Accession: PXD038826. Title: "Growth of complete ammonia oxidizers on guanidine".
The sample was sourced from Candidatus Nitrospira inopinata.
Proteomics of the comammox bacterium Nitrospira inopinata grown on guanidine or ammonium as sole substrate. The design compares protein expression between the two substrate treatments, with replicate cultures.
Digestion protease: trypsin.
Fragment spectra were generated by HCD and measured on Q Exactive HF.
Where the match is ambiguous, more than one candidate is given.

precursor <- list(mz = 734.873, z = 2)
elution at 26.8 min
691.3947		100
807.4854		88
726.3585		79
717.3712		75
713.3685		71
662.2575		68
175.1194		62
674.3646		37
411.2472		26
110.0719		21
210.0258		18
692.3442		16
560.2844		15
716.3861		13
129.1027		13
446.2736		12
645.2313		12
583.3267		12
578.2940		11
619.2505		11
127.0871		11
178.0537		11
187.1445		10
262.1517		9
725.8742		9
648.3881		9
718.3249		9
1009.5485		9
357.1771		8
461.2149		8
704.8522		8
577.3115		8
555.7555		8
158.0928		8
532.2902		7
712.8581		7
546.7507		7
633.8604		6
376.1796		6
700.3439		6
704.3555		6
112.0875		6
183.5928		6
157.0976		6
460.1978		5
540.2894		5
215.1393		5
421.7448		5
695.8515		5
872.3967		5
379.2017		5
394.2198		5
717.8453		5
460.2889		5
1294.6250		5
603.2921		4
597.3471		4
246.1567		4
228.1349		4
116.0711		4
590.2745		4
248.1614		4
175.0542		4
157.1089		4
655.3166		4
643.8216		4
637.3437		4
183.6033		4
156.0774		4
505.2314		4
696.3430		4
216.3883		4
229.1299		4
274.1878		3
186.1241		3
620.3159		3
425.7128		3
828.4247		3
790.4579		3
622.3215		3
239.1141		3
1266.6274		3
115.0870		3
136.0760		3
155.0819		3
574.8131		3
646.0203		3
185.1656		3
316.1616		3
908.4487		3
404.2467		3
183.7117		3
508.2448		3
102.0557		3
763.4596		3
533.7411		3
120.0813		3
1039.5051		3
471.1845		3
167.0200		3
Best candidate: [Carbamyl]-MERSDPLHTIAR
Match confidence: possible, 40%
Could also be: nothing close
Precursor neutral mass: 1467.731 Da
Marked peaks:
y1: 175.1194
y2: 246.1567
y4: 460.2889
y5: 597.3471
y7: 807.4854
y7 2+: 404.2467
y9: 1009.5485
y10 2+: 583.3267
b1: 175.0542
b3: 460.1978
b5: 662.2575
b7: 872.3967
b8 2+: 505.2314
b9 2+: 555.7555
b11: 1294.6250
y1-H2O: 157.1089
y1-NH3: 158.0928
y2-NH3: 229.1299
y7-NH3: 790.4579
y10-NH3 2+: 574.8131
b5-NH3: 645.2313
b9-H2O 2+: 546.7507
b10-H2O 2+: 603.2921
a11: 1266.6274
prec-NH3 2+: 726.3585
imm. E: 102.0557
imm. H: 110.0719
imm. R-NH3: 112.0875